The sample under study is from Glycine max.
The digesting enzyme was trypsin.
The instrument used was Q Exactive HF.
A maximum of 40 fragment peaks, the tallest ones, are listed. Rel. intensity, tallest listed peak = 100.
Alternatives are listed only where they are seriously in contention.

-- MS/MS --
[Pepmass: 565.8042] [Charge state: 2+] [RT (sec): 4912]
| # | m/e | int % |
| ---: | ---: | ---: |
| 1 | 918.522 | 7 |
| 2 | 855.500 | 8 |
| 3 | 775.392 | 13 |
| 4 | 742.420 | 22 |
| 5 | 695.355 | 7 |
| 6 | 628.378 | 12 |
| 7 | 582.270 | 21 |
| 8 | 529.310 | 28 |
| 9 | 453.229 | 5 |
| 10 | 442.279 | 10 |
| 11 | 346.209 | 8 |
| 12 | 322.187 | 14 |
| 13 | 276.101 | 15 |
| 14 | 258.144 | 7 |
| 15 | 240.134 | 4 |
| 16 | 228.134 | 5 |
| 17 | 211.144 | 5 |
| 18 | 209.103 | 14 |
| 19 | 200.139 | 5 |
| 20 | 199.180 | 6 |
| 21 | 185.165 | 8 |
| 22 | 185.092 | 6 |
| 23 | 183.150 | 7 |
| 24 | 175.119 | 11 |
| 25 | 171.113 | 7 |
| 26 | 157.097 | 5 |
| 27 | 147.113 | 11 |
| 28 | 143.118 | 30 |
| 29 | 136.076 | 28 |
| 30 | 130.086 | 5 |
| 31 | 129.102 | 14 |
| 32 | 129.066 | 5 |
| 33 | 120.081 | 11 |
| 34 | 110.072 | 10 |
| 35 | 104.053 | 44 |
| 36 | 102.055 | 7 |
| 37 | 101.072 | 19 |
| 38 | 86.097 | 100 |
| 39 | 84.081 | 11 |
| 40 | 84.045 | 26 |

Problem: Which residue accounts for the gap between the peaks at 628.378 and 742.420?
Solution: Gap: 114.042 | Match: asparagine (N) | Residue mass: 114.043

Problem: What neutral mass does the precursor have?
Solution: The m/z less the proton mass (1.00728), all multiplied by 2, is 1129.594 Da.

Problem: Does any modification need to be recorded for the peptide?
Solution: None to report.

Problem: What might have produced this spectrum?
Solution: SGMLNVSPIGR (confidence 99%)

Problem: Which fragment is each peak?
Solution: immonium L/I 86.10; immonium M 104.05; int(IG-CO) 143.12; int(SP-CO) 157.10; int(IG) 171.11; y1 175.12; int(PI-CO) 183.15; int(SP) 185.09; int(LN-CO) 200.14; int(PI) 211.14; int(LN) 228.13; b3 276.10; y4 442.28; y5 529.31; y6 628.38; y7 742.42; y8 855.50

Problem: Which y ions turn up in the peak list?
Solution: y1, y4, y5, y6, y7 and y8.

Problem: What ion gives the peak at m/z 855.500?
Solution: The peak at m/z 855.500 is y8: the last 8 residues (LNVSPIGR), charge 1+.

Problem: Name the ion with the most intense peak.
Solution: m/z 86.097 is assigned as immonium L/I, that is, the immonium ion of leucine or isoleucine.